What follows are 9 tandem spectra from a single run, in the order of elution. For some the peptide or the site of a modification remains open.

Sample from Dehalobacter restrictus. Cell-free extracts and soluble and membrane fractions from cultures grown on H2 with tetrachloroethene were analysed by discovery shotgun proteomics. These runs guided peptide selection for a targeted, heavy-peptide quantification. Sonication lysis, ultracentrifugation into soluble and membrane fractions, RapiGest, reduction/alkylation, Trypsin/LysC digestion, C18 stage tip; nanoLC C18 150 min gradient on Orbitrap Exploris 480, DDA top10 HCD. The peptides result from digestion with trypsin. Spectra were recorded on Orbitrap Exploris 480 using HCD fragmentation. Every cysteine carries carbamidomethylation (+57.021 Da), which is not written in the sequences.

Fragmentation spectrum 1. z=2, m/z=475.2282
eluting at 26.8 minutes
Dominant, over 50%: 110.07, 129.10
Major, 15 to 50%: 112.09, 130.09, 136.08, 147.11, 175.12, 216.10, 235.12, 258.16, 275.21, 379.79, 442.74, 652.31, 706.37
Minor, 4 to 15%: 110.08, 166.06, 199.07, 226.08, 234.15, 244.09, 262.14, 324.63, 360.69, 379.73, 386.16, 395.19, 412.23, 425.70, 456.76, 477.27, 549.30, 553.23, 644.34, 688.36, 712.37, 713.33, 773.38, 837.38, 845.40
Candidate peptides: no reliable match
Observed mass: 948.442 Da

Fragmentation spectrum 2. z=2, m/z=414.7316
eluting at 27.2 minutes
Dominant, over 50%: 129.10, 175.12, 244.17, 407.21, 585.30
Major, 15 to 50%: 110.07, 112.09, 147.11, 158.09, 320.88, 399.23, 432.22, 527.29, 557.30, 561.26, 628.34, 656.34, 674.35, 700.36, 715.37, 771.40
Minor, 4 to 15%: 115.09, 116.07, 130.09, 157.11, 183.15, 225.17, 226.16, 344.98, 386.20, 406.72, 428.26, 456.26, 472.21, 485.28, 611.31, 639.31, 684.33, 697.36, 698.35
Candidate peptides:
1. IGREEPK (fairly high, 90%)
Calculated mass: 827.4501 Da
Precursor mass error: -1.8 ppm
Bond coverage: 4 of 6
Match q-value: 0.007
Taxon: Dehalobacter restrictus
Observed mass: 827.449 Da
Assignments: 112.09 imm. R-NH3; 129.10 y_1-H2O; 130.09 y_1-NH3; 147.11 y_1; 226.16 y_2-H2O; 244.17 y_2; 428.26 a_4; 456.26 b_4; 472.21 internal GREE; 557.30 a_5; 585.30 b_5; 697.36 y_6-H2O; 698.35 y_6-NH3; 715.37 y_6

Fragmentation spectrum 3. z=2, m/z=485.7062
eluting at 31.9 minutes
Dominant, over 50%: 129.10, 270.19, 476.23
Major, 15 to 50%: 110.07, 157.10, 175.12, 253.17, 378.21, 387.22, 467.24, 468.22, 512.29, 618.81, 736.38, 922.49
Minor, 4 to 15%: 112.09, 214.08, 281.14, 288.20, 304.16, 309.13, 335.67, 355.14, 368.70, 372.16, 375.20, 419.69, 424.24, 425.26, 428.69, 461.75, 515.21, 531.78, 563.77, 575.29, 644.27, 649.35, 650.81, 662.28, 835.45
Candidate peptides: no confident match
Observed mass: 969.398 Da
Several fragments fit a peptide of similar m/z: GVSSGM[Oxidation]SVSHSHIR, charge 3, m/z 486.24; its peaks: 157.10 b_2; 175.12 y_1; 288.20 y_2; 425.26 y_3; 512.29 y_4; 649.35 y_5; 736.38 y_6; 835.45 y_7; 922.49 y_8

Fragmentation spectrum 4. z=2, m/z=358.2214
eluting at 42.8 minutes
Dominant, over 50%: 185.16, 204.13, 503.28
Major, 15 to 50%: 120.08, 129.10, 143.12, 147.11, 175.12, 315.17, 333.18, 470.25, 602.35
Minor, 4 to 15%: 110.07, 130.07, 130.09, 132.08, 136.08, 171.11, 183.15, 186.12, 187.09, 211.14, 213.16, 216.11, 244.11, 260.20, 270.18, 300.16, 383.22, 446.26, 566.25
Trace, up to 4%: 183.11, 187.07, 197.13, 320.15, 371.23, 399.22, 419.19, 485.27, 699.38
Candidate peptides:
1. IVGIEGK (fairly high, 95%)
Calculated mass: 714.4276 Da
Precursor mass error: +0.9 ppm
Bond coverage: 6 of 6
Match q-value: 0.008
Taxon: Dehalobacter restrictus
Observed mass: 714.428 Da
Assignments: 129.10 y_1-H2O; 130.09 y_1-NH3; 143.12 internal GI-CO; 147.11 y_1; 171.11 internal GI; 185.16 a_2; 186.12 y_2-H2O; 187.07 internal EG; 204.13 y_2; 213.16 b_2; 270.18 b_3; 300.16 internal GIE; 315.17 y_3-H2O; 333.18 y_3; 399.22 internal VGIE; 446.26 y_4; 485.27 y_5-H2O; 503.28 y_5; 602.35 y_6

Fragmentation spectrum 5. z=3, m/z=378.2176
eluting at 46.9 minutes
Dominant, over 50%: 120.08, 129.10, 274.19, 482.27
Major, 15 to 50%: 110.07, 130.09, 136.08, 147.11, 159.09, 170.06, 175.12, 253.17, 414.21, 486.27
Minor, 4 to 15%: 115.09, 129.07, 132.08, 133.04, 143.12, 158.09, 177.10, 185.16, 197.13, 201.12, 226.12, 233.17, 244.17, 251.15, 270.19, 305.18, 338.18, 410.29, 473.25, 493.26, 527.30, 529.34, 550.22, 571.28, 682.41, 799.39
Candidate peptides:
1. IHYIISTSAK (fairly high, 85%)
Calculated mass: 1131.6288 Da
Precursor mass error: +1.9 ppm
Bond coverage: 6 of 9
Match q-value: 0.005
Taxon: Dehalobacter restrictus
Observed mass: 1131.631 Da
Assignments: 110.07 imm. H; 129.10 y_1-H2O; 130.09 y_1-NH3; 136.08 imm. Y; 147.11 y_1; 201.12 y_2-NH3; 251.15 b_2; 305.18 y_3; 414.21 b_3; 493.26 y_5; 527.30 b_4

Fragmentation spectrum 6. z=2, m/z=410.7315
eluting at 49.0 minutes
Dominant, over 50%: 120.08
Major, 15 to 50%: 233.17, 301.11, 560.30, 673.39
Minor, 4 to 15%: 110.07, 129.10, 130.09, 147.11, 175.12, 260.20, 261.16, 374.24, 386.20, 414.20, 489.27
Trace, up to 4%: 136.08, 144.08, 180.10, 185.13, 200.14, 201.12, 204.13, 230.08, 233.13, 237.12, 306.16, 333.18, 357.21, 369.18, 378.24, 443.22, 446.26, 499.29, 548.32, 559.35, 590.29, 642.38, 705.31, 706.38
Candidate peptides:
1. FLADNIK (high, 98%)
Calculated mass: 819.4491 Da
Precursor mass error: -0.7 ppm
Bond coverage: 6 of 6
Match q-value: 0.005
Taxon: Dehalobacter restrictus
Observed mass: 819.448 Da
Assignments: 120.08 imm. F; 129.10 y_1-H2O; 130.09 y_1-NH3; 147.11 y_1; 185.13 internal LA; 230.08 internal DN; 233.17 a_2; 260.20 y_2; 261.16 b_2; 301.11 internal ADN; 357.21 y_3-NH3; 374.24 y_3; 414.20 internal LADN; 489.27 y_4; 560.30 y_5; 673.39 y_6

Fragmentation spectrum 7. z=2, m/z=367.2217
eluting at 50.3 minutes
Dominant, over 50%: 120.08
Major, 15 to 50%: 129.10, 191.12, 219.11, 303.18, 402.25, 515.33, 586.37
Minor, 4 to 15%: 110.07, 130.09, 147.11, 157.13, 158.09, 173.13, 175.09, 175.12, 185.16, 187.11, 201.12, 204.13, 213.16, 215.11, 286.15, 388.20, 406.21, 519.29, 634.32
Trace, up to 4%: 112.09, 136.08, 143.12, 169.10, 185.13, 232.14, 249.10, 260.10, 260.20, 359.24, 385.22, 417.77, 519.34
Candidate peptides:
1. FAIVAGR (high, 98%)
Calculated mass: 732.4283 Da
Precursor mass error: +0.8 ppm
Bond coverage: 6 of 6
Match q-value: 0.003
Taxon: Dehalobacter restrictus
Observed mass: 732.429 Da
Assignments: 112.09 imm. R-NH3; 120.08 imm. F; 157.13 internal AI-CO; 158.09 y_1-NH3; 175.12 y_1; 185.13 internal AI; 185.16 internal IV-CO; 191.12 a_2; 213.16 internal IV; 215.11 y_2-NH3; 219.11 b_2; 232.14 y_2; 286.15 y_3-NH3; 303.18 y_3; 385.22 y_4-NH3; 402.25 y_4; 515.33 y_5; 586.37 y_6

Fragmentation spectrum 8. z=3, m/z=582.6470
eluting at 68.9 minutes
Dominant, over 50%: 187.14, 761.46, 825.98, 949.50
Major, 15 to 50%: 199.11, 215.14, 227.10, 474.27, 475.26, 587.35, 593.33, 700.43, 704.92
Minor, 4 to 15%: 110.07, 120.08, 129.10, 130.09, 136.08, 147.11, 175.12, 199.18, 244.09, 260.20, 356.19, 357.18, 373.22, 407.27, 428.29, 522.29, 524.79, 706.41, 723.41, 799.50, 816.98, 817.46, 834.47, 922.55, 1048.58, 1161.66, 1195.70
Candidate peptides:
1. VPSFTEYPFHLPAIK (fairly high, 85%)
Calculated mass: 1744.9188 Da
Precursor mass error: +0.2 ppm
Bond coverage: 4 of 14
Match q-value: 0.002
Taxon: Dehalobacter restrictus
Observed mass: 1744.919 Da
Assignments: 110.07 imm. H; 120.08 imm. F; 129.10 y_1-H2O; 130.09 y_1-NH3; 136.08 imm. Y; 147.11 y_1; 260.20 y_2; 428.29 y_4; 922.55 y_8
Probably co-isolated: TIDQLADFLK, charge 2, m/z 582.32; its peaks: 215.14 b_2; 407.27 y_3; 522.29 y_4; 593.33 y_5; 706.41 y_6; 834.47 y_7; 949.50 y_8

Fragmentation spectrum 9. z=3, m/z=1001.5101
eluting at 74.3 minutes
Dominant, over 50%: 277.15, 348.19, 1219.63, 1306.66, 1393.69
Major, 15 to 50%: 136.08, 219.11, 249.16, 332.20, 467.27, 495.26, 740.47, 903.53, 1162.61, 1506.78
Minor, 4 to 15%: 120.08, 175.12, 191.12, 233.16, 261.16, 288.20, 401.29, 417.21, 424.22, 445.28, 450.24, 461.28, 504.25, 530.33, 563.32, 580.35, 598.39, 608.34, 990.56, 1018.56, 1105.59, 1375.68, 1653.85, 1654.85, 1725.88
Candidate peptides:
1. TYPPHEFLGGDSDALLADIYASAPILQK (very low, 35%)
2. LQCYEGLDLNKALYEWDYAKQLLR (very low, 15%)
More than one peptide fits the precursor and some of the fragments.
Observed mass: 3001.508 Da
Assignments under the best match: 120.08 imm. F; 136.08 imm. Y; 598.39 y_5; 990.56 y_9
Probably co-isolated: YLAFLSSGGSDYPIELLR, charge 2, m/z 1001.02; its peaks: 175.12 y_1; 277.15 b_2; 288.20 y_2; 348.19 b_3; 401.29 y_3; 495.26 b_4; 530.33 y_4; 608.34 b_5; 740.47 y_6; 903.53 y_7; 1018.56 y_8; 1105.59 y_9; 1162.61 y_10; 1219.63 y_11; 1306.66 y_12; 1393.69 y_13; 1506.78 y_14; 1653.85 y_15